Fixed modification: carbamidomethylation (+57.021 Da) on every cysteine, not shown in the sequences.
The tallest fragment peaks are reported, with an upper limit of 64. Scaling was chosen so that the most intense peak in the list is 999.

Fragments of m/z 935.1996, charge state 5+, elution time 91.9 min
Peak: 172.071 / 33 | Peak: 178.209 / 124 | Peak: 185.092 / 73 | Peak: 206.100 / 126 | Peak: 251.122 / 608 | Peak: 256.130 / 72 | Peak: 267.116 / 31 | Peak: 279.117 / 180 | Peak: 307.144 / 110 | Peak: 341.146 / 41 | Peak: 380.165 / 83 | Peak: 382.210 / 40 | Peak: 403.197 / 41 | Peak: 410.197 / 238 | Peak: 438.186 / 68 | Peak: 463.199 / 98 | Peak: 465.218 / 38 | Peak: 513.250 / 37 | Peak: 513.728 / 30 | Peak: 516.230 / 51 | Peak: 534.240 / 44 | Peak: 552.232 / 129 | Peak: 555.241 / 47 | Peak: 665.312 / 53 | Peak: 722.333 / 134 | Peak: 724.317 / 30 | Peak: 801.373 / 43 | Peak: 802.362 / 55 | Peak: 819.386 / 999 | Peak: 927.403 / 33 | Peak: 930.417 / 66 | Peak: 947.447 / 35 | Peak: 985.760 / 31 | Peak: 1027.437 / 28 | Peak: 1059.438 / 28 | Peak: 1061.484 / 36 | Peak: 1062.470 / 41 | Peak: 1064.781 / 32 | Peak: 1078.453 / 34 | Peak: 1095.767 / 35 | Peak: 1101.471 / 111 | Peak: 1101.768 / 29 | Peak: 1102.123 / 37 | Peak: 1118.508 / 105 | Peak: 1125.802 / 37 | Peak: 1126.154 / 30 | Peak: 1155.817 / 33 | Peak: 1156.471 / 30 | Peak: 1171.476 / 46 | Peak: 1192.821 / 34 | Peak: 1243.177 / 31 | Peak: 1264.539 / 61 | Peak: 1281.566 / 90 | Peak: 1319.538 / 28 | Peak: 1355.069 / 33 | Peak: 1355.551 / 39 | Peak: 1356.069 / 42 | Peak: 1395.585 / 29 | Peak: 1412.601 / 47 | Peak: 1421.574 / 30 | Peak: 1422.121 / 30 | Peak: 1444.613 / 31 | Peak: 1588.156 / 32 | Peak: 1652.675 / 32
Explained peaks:
172.071,int NG
251.122,a2+
279.117,b2+
307.144,y2+
341.146,int PDQ
380.165,b3+
382.210,int PGLN
410.197,y7++
438.186,y3+
463.199,b4-H2O+
513.250,int PGLNM
534.240,b5-H2O+
552.232,y4+
555.241,int PDQVD
665.312,y5+
722.333,y6+
802.362,y7-NH3+
819.386,y7+
930.417,y8-NH3+
947.447,y8+
1061.484,y9+
1118.508,y10+
1264.539,y11-NH3+
1281.566,y11+
1395.585,y12-NH3+
Candidate: MFTTAPDQVDKEDEDFQESNKMHSMNGFMYGNQPGLNMCK
Posterior probability: 90%
Other candidates: none found
Elemental formula: C196H295N53O68S6; Intensity explained: 67%; Cleavages seen: 12 of 39; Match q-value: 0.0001; Neutral mass: 4670.962 Da; Order not shown by the fragments: M1-F2, T4-M29, C39-K40

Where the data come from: In terms of species, the sample is from Macaca mulatta. Conditions of this sample: material: depleted plasma; health: cortical injury of primary motor cortex; time: 14 days after injury (before second infusion). Protein cleavage by trypsin. MS instrument: Orbitrap Fusion Lumos | fragmentation: HCD.